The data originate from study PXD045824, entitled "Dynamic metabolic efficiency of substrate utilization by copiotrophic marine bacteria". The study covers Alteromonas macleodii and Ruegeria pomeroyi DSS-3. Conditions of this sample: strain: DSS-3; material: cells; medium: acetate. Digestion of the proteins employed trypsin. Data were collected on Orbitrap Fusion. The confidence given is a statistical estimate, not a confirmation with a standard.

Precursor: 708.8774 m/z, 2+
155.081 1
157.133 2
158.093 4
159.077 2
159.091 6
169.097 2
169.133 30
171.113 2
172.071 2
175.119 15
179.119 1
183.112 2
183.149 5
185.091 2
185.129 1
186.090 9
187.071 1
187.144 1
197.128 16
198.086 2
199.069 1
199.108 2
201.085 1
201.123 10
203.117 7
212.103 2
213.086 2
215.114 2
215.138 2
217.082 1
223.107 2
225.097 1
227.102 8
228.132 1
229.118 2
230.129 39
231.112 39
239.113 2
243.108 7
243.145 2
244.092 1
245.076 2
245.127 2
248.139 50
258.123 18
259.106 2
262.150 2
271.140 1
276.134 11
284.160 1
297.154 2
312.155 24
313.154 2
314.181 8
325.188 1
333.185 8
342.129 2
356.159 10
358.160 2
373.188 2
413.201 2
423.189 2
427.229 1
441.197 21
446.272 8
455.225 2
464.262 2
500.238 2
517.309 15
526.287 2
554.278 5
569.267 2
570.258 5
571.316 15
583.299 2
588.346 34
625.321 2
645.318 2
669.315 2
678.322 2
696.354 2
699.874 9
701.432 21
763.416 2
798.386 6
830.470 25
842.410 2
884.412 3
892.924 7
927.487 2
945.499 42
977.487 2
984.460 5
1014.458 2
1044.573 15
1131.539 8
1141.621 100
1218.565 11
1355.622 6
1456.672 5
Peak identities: 1141.62: y11, 248.14: a2, 945.50: y9, 588.35: y6, 169.13: int(PV-CO), 830.47: y8, 312.16: int(PVD), 701.43: y7, 441.20: int(PVDE), 258.12: b2-H2O, 197.13: int(PV), 571.32: y11++, 517.31: y5, 1044.57: y10, 175.12: y1, 276.13: b2, 356.16: b3-NH3, 699.87: prec-H2O++, 446.27: y4, 333.19: y3, 554.28: int(PVDEI), 570.26: b5-NH3, 158.09: y1-NH3, 569.27: b5-H2O, 927.49: y9-H2O, 262.15: y2, 157.13: int(IA-CO), 159.08: int(AS), 625.32: int(PVDEIA), 245.08: int(DE), 373.19: b3, 358.16: int(DEI), 245.13: y2-NH3, 259.11: b2-NH3, 455.23: b4-NH3, 185.13: int(IA), 217.08: int(DE-CO)
Candidate sequences:
1) QFPVDEIAALASR (almost certain, 99%)
Formula: C63H101N17O20; Calculated monoisotopic mass: 1415.7409 Da; Mass error: -0.4 ppm; Explained intensity: 66%; Backbone bonds with an ion: 11 of 12; Species: Ruegeria pomeroyi